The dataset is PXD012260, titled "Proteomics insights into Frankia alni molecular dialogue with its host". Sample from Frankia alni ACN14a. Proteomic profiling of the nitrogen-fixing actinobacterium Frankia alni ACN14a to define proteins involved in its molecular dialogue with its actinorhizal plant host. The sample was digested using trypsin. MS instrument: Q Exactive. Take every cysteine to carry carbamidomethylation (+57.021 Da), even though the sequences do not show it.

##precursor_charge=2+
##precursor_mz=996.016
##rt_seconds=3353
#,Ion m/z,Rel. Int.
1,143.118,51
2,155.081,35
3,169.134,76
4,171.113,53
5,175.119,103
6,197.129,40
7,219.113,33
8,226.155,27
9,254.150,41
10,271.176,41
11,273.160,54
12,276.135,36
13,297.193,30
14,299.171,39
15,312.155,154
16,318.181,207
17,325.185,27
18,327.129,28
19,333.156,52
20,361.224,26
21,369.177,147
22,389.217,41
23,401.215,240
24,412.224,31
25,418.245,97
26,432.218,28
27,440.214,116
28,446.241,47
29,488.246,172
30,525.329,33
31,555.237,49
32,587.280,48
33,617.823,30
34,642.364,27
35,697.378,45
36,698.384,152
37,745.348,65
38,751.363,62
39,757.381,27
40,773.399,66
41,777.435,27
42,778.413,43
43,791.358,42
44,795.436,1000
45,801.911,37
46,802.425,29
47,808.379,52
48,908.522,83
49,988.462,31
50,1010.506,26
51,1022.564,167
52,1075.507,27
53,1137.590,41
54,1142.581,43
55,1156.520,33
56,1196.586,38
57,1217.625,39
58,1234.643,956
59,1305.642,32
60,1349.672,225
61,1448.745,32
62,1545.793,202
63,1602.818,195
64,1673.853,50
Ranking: {"GIFAGPVDPDNLPPLSPER": "confident"}
Theoretical neutral mass: 1990.0160 Da
Matched intensity: 85%
Bond coverage: 15 of 18
Protein: Short-chain dehydrogenase (FRAAL5011, Q0RFU0)
Order taken from the database: G1-I2, P14-L15, P17-E18
Peaks accounted for: y1 +R at 175.119; y3 +PE at 401.215; y4 +S at 488.246; y6 +PL at 698.384; y7 +P at 795.436; y8 +L at 908.522; y9 +N at 1022.564; y10 +D at 1137.590; y11 +P at 1234.643; y11 2+ at 617.823; y12 +D at 1349.672; y13 +V at 1448.745; y14 +P at 1545.793; y14 2+ at 773.399; y15 +G at 1602.818; y15 2+ at 801.911; y16 +A at 1673.853; b2 +GI at 171.113; b3 +F at 318.181; b4 +A at 389.217; b5 +G at 446.241; b7 +PV at 642.364; b8 +D at 757.381; b12 at 1196.586; y7-NH3 at 778.413; y11-NH3 at 1217.625; a2 at 143.118; a4 at 361.224; a5 at 418.245; int(GP) at 155.081; int(PV-CO) at 169.134; int(PV) at 197.129; int(FA) at 219.113; int(GPV) at 254.150; int(FAG) at 276.135; int(PVD) at 312.155; int(NLP) at 325.185; int(PDN) at 327.129; int(GPVD) at 369.177; int(PDNL) at 440.214